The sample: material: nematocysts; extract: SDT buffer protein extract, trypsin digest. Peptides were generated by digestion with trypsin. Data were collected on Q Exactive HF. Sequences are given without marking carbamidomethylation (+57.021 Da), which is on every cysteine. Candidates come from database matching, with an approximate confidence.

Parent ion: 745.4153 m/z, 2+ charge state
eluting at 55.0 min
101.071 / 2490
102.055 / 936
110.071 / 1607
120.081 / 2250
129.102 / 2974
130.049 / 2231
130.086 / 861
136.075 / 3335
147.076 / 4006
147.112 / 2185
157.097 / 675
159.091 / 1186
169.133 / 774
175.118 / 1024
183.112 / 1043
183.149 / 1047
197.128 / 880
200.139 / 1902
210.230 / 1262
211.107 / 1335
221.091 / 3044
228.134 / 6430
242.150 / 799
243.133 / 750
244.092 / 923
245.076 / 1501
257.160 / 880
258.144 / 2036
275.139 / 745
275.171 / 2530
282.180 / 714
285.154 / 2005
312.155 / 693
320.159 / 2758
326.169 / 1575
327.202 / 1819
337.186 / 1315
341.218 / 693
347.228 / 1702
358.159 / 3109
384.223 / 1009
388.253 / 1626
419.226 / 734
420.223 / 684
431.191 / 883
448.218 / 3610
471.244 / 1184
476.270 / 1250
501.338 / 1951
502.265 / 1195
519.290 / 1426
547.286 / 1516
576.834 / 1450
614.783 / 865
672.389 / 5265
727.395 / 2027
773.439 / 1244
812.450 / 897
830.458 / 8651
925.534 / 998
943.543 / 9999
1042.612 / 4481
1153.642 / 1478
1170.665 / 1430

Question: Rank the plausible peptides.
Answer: YGVQVLGTPVESIK (confidence 99%)

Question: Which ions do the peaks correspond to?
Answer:
147.112 y1
347.228 y3
476.270 y4
672.389 y6
773.439 y7
830.458 y8
943.543 y9
1042.612 y10
1170.665 y11
221.091 b2
320.159 b3
448.218 b4
547.286 b5
129.102 y1-18
130.086 y1-17
812.450 y8-18
925.534 y9-18
1153.642 y11-17
576.834 y11-18^2
431.191 b4-17
420.223 a4
519.290 a5
157.097 internal GV
169.133 internal PV-28
197.128 internal PV
200.139 internal VQ-28
228.134 internal VQ
285.154 internal GVQ
326.169 internal PVE
327.202 internal VQV
341.218 internal QVL
384.223 internal GVQV
101.071 Imm-Q
102.055 Imm-E
136.075 Imm-Y